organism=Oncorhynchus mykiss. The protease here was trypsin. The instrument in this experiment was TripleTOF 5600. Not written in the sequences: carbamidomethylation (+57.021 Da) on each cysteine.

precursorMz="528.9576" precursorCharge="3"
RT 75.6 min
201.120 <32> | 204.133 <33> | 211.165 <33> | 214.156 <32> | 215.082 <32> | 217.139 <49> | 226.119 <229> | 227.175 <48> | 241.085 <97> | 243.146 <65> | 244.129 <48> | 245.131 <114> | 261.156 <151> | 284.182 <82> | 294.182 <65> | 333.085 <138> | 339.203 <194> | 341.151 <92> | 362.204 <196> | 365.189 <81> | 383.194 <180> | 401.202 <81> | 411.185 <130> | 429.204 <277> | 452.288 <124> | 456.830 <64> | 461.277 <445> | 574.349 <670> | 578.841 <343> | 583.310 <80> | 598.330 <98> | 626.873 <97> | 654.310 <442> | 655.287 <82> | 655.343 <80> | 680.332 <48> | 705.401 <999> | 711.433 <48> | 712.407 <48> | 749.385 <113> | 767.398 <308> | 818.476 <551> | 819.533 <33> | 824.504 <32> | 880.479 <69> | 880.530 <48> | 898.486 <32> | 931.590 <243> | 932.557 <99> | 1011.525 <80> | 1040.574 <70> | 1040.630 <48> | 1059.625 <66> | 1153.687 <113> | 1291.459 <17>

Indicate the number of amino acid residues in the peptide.
15 residues in total.

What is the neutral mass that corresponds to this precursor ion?
1583.851 Da. Working: subtract the proton mass 1.00728 from the m/z, then multiply by 3.

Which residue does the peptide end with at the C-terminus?
K = lysine.

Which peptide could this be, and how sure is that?
  EEGIPQILMIVTGGK | 0.99

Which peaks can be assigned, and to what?
y(2)	204.133
int. LM-CO	217.139
int. PQ	226.119
int. IL	227.175
b(2)-H2O	241.085
y(3)-H2O	243.146
y(3)-NH3	244.129
int. LM	245.131
y(3)	261.156
int. IPQ	339.203
y(4)	362.204
a(4)	401.202
b(4)-H2O	411.185
b(4)	429.204
int. IPQI	452.288
y(5)	461.277
y(6)	574.349
y(11)^2	578.841
y(12)-NH3^2	626.873
b(6)	654.310
y(7)	705.401
b(7)-H2O	749.385
b(7)	767.398
y(8)	818.476
b(8)	880.479
b(9)	1011.525
y(10)	1059.625

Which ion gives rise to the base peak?
The ion y(7) gives the peak at m/z 705.401; it corresponds to the last 7 residues (MIVTGGK), charge 1+.

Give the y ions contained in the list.
y2, y3, y4, y5, y6, y7, y8, y10 and y11.

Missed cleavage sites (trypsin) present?
No.